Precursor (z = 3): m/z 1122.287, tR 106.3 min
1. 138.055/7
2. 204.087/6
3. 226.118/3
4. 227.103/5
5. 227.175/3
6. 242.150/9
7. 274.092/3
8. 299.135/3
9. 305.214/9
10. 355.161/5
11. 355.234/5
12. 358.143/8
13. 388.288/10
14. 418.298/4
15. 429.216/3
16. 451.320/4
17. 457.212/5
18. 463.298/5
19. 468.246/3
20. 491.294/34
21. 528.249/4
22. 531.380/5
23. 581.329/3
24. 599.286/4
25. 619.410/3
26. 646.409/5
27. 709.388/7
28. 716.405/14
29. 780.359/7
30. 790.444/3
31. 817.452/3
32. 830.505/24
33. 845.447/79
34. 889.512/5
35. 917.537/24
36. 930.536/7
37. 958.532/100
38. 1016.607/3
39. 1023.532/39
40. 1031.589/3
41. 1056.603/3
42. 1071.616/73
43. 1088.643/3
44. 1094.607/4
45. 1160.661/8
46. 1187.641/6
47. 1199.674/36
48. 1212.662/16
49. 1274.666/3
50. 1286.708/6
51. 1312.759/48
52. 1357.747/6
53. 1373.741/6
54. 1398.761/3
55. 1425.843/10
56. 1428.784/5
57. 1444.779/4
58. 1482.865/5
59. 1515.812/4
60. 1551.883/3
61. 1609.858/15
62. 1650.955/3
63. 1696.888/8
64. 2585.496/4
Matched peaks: 780.359 y7+ | 1212.662 y8+ | 1398.761 y10+ | 1609.858 y12+ | 1696.888 y13+ | 491.294 b1+ | 716.405 b3+ | 845.447 b4+ | 958.532 b5+ | 1071.616 b6+ | 1199.674 b7+ | 1312.759 b8+ | 1425.843 b9+ | 1482.865 b10+ | 2585.496 b18+ | 1428.784 y24-H2O++ | 1551.883 b11-H2O+ | 1650.955 b12-H2O+ | 463.298 a1+ | 817.452 a4+ | 930.536 a5+ | 226.118 internal-PQ | 227.103 internal-PE | 227.175 internal-LL | 242.150 internal-LQ | 299.135 internal-SPN | 355.161 internal-PQE | 355.234 internal-LLQ | 358.143 internal-PEM | 457.212 internal-PEMV | 468.246 internal-PQEL | 528.249 internal-PEMVA | 581.329 internal-PQELL | 599.286 internal-PEMVAA | 619.410 internal-SVK[+304.2071] | 709.388 internal-PQELLQ | 790.444 internal-K[+304.2071]PEM | 830.505 internal-PNSVK[+304.2071] | 305.214 whole tag
Assignment: [+304.2071]-WPQELLQLLGSVSPNSVK[+304.2071]PEMVAAY
Est. probability: 99%
Not ruled out: none found
Elemental formula: C142[13C]14H248N32[15N]4O43S | Calculated monoisotopic mass: 3363.8398 Da | Share of listed intensity explained: 77% | Bond coverage: 14 of 24 | Protein match: Neurochondrin (Ncdn, O35095) | Location: 663-687 | Taxon: Rattus norvegicus

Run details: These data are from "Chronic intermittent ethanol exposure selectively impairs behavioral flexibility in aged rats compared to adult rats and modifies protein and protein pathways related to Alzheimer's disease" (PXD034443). The sample was taken from Rattus norvegicus. Experimental condition: material: hippocampus; time: aged (70 weeks old at start); tmt mix: ethanol gavage and water gavage rats; fraction: 23. Protein cleavage by trypsin. Spectrometer: Q Exactive HF.